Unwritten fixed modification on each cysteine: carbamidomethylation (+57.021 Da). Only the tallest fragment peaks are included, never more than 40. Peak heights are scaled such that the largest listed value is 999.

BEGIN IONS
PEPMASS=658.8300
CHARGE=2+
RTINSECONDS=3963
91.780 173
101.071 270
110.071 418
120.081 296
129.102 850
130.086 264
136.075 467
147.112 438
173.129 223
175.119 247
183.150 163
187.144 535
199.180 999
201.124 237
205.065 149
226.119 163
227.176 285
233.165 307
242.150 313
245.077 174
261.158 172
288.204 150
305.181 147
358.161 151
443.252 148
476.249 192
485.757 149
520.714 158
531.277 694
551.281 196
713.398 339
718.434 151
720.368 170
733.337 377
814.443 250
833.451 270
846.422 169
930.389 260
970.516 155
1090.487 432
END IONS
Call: LLDELSDPEASK
Estimated probability: 99%
Modifications: none
Molecular formula: C56H93N13O23
Monoisotopic mass: 1315.6507 Da
Error: -4.0 ppm
Intensity explained: 41%
Taxon: Mus musculus
Fragment matches:
129.102  y1-H2O
130.086  y1-NH3
147.112  y1
199.180  a2
227.176  b2
305.181  y3
358.161  int LDE
531.277  y5
733.337  y7
846.422  y8
1090.487  y10
Looks chimeric with: TIMHLMINNTK, charge 2, m/z 658.35; its peaks: y4 476.249, y6 720.368, y7 833.451, y8 970.516

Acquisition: The origin of the sample is Mus musculus. Retinal proteomes of inherited retinal degeneration mouse models were compared with age- and sex-matched wild-type mice to find shared disease pathways and possible drug targets in retinitis pigmentosa. This set holds the rd10 cohort reared in darkness to postnatal day 28, then moved to cyclic light and sampled at postnatal day 38, with 6 rd10 and 6 wild-type retinas analysed by data-dependent acquisition. Recorded for this sample: material: retina; genotype: wild type; health: healthy; time: postnatal day 38; setting: dark rearing to postnatal day 28, then cyclic light rearing for 9 days; sex: male. The peptides result from digestion with trypsin. Acquired on Q Exactive with HCD.